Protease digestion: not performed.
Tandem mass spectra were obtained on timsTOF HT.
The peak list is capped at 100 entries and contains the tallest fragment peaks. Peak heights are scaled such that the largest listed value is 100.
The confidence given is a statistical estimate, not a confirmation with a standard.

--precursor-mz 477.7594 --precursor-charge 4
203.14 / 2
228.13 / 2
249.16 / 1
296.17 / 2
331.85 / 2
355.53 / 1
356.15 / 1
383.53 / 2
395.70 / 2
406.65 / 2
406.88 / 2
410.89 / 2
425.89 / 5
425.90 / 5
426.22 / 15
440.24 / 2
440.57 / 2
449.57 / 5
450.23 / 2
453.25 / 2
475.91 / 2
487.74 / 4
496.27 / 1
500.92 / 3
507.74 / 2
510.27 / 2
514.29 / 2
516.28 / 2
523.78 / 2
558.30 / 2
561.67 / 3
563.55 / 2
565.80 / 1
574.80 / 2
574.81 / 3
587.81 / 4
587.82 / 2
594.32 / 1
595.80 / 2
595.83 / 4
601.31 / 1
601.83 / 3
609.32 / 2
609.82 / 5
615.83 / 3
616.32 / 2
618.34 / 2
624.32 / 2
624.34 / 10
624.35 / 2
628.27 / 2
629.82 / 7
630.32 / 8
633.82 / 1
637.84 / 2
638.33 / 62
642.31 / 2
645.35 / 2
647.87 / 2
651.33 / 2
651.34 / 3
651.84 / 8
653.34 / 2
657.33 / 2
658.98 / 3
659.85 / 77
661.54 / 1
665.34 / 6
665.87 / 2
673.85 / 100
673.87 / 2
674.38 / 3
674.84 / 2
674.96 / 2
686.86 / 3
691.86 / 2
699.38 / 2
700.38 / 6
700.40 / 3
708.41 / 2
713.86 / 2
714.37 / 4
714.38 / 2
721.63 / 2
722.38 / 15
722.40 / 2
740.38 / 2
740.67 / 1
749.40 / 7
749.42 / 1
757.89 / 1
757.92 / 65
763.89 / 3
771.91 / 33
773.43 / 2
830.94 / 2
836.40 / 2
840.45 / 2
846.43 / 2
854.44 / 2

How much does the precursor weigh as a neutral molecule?
In daltons, 1907.008, from (m/z − 1.00728) × 4.

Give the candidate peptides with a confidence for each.
1. RKGNYSERVGAGAPVYLA (99%)

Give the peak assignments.
673.85	b13^2+
638.33	b12^2+
771.91	b15^2+
722.38	b14^2+
630.32	b12-NH3^2+ isotope
629.82	b12-NH3^2+
665.34	b13-NH3^2+
449.57	b13^3+
425.89	b12^3+
609.82	b11^2+
487.74	b8-NH3^2+
601.83	y12^2+
228.13	internal VGA
406.88	b11^3+
645.35	y13^2+
713.86	b14-NH3^2+
203.14	y2
601.31	b5-H2O
565.80	b10-NH3^2+
496.27	b8^2+

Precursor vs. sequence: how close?
Calculated m/z: 477.7576; error: +3.7 ppm.

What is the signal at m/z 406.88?
At m/z 406.88 the ion is b11^3+, which denotes the first 11 residues (RKGNYSERVGA), charge 3+.

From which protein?
Histone H2A type 1-B (H2ac4, C0HKE1), residues 36 to 53; the same sequence is also encoded elsewhere (other genes: 4).